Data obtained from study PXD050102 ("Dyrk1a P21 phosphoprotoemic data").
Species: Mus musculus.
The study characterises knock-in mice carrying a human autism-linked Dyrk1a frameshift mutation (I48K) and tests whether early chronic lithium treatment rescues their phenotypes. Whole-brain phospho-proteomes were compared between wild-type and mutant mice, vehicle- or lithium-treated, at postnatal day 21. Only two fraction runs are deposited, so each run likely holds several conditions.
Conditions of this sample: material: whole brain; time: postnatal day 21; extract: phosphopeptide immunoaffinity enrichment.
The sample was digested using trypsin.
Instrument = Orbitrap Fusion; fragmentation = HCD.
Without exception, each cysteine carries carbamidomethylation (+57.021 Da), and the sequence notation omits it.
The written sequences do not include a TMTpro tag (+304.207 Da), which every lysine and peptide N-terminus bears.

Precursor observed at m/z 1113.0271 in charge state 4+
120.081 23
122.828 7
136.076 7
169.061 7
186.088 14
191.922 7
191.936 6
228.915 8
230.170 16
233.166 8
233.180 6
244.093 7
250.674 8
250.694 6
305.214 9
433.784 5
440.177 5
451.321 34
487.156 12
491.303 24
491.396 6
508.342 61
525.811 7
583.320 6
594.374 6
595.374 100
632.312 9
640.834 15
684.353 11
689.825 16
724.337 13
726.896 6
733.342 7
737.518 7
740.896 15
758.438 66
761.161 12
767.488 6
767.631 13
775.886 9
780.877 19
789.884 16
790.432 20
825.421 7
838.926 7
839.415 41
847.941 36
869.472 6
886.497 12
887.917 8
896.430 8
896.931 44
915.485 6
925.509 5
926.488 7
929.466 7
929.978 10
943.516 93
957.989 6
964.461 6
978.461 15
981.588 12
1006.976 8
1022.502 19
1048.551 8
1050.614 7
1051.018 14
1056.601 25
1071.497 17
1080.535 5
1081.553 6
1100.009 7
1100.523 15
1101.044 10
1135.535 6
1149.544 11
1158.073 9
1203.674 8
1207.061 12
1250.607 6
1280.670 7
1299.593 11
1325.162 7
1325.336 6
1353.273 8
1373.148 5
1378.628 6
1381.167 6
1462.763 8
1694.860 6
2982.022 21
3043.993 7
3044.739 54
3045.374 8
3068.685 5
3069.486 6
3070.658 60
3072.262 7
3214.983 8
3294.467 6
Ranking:
1) KEDS(+79.97)DDSLVDYGEGVNGQFNEDGSFIGQYSGK (near certain, 99%)
Mods: phosphorylation on S4
Molecular formula: C171[13C]21H290N41[15N]6O71P
Monoisotopic mass: 4448.0791 Da
Error: +0.0 ppm
Matched intensity: 66%
Precursor neutral mass: 4448.079 Da
Residues the ladder does not order: S4-D5, N16-E21, D22-S24
Annotated peaks:
| m/z | ion |
|---|---|
| 595.374 | y3+ |
| 943.516 | y6+ |
| 758.438 | y4+ |
| 508.342 | y2+ |
| 896.931 | b10++ |
| 839.415 | b9++ |
| 847.941 | b10-H3PO4++ |
| 451.321 | y1+ |
| 1056.601 | y7+ |
| 491.303 | b3++ |
| 120.081 | immonium F |
| 790.432 | b9-H3PO4++ |
| 780.877 | b8-H2O++ |
| 1022.502 | b13-H3PO4++ |
| 1071.497 | b13++ |
| 689.825 | b6++ |
| 789.884 | b8++ |
| 740.896 | b8-H3PO4++ |
| 978.461 | b11++ |
| 640.834 | b6-H3PO4++ |
| 186.088 | internal GQ |
| 1051.018 | b14-H3PO4++ |
| 724.337 | b7-H2O++ |
| 981.588 | b3+ |
| 886.497 | y5+ |
| 684.353 | b7-H3PO4++ |
| 1149.544 | b15++ |
| 632.312 | b5++ |
| 305.214 | tag ion |
| 1203.674 | y8+ |
| 1462.763 | y11+ |
| 1006.976 | b12++ |
| 887.917 | b10-H2O++ |
| 929.466 | b11-H3PO4++ |
| 136.076 | immonium Y |
| 1280.670 | b6-H3PO4+ |
| 733.342 | b7++ |
| 525.811 | b4-H3PO4++ |
| 244.093 | internal NE |
| 1050.614 | b4-H3PO4+ |
| 1100.009 | b14++ |
| 926.488 | y6-NH3+ |
| 737.518 | b1+ |
| 869.472 | y5-NH3+ |
| 1378.628 | b6+ |
| 583.320 | b5-H3PO4++ |
| 957.989 | b12-H3PO4++ |
| 1694.860 | b10-H3PO4+ |
| 433.784 | b2++ |
| 925.509 | y6-H2O+ |